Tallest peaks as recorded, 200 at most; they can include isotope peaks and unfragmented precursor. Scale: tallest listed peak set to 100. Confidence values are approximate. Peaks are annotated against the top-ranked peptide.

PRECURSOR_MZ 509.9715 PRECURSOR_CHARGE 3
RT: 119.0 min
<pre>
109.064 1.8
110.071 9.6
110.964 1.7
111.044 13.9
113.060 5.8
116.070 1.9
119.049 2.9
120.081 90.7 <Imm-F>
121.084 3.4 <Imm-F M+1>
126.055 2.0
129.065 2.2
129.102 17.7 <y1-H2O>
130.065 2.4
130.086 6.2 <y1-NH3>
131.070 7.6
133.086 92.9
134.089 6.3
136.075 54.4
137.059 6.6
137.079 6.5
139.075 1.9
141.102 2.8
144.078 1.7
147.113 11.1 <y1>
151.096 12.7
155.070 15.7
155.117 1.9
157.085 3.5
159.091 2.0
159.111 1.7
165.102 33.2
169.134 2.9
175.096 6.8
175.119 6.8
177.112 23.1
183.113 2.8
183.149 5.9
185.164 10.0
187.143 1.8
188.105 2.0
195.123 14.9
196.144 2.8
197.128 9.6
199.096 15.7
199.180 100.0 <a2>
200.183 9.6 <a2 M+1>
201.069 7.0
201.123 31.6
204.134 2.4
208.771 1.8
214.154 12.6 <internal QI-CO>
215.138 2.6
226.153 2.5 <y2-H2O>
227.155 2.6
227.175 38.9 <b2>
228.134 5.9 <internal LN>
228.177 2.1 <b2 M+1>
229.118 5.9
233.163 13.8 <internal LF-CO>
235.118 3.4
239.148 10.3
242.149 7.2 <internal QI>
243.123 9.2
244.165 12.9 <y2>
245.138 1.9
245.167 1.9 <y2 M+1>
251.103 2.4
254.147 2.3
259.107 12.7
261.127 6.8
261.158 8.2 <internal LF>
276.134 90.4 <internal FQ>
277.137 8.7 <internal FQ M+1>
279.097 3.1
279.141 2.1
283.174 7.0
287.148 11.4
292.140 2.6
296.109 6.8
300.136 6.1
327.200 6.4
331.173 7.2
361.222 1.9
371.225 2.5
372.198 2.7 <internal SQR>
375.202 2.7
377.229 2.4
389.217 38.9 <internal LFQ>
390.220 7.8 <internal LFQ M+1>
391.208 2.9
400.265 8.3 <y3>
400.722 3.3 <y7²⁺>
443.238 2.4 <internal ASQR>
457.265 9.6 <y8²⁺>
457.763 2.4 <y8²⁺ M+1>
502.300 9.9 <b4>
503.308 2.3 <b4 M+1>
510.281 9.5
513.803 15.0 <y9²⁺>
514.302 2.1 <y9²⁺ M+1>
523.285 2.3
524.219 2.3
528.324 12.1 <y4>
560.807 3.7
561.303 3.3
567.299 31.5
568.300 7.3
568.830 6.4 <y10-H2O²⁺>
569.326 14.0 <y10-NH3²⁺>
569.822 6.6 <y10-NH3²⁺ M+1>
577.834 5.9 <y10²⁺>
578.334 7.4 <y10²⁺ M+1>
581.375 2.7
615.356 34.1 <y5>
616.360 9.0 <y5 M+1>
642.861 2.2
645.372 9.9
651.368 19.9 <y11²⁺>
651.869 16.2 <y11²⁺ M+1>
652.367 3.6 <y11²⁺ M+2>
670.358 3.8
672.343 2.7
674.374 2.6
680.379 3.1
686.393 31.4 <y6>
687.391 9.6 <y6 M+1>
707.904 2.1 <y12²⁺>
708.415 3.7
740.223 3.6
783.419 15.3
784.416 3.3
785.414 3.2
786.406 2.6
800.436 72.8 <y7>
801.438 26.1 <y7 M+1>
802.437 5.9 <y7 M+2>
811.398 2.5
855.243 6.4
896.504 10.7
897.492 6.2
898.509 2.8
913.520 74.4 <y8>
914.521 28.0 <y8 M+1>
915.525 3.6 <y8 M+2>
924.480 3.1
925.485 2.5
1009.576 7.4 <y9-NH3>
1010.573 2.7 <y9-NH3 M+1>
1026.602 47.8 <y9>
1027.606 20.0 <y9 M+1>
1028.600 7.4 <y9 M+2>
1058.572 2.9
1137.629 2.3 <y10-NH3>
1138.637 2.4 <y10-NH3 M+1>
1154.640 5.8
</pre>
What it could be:
- ILFQILNASQRPK (almost certain, 99%)
Modifications: none
Chemical formula: C70H118N20O18
Monoisotopic mass: 1526.8933 Da
Explained intensity: 58%
Protein match: Proteasome assembly chaperone 2 (ADD66, P36040)
Residues: 188-200
Residues the ladder does not order: none

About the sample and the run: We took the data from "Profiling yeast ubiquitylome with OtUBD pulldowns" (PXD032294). The material is from Saccharomyces cerevisiae. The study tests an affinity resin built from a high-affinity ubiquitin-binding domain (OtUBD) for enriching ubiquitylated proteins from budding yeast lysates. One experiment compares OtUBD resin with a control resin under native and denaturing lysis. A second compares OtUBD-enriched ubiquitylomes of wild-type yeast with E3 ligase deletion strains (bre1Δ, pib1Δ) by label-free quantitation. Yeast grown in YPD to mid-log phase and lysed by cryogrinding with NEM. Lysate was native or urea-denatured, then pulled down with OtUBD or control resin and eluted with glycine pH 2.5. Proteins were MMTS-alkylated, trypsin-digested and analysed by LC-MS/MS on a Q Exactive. Experimental condition: material: whole cell lysate, affinity pulldown eluate; medium: YPD; time: mid-exponential phase. Peptides were generated by digestion with trypsin. For these measurements the instrument was Q Exactive.